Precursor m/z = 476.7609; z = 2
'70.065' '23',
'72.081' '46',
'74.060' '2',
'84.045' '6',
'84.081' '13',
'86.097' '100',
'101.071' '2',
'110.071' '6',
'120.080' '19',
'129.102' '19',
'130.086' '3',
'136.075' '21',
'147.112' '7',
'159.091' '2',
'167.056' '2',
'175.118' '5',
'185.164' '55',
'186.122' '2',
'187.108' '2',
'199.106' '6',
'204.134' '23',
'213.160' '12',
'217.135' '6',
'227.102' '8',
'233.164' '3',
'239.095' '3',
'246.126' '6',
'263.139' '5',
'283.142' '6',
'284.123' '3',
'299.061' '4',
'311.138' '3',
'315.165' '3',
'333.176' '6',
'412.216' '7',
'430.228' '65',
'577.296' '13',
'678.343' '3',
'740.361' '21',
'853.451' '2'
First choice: VIYFPEGK
Confidence in the match: confident
Not ruled out: none found
Molecular formula: C47H69N9O12 | Monoisotopic mass: 951.5066 Da | Mass error: +0.7 ppm | Matched intensity: 90% | Bond coverage: 7 of 7 | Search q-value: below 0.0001 | Species: Mytilus edulis | Precursor neutral mass: 951.507 Da | Order taken from the database: none
Explained peaks: 70.065 (Imm-P); 72.081 (Imm-V); 84.045 (Imm-E-18); 84.081 (Imm-K-17); 86.097 (Imm-L/I); 120.080 (Imm-F); 129.102 (y1-18); 130.086 (y1-17); 136.075 (Imm-Y); 147.112 (y1); 185.164 (a2); 186.122 (y2-18); 187.108 (y2-17); 199.106 (internal PE-28); 204.134 (y2); 213.160 (b2); 227.102 (internal PE); 283.142 (internal YF-28); 284.123 (internal PEG); 311.138 (internal YF); 315.165 (y3-18); 333.176 (y3); 412.216 (y4-18); 430.228 (y4); 577.296 (y5); 740.361 (y6); 853.451 (y7)

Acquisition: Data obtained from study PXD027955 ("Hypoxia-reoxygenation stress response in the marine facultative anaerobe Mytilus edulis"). The material is from Mytilus edulis. The sample: material: digestive gland mitochondria; extract: phosphoprotein enrichment; treatment: normoxic control. Proteolysis: trypsin. The instrument was Q Exactive.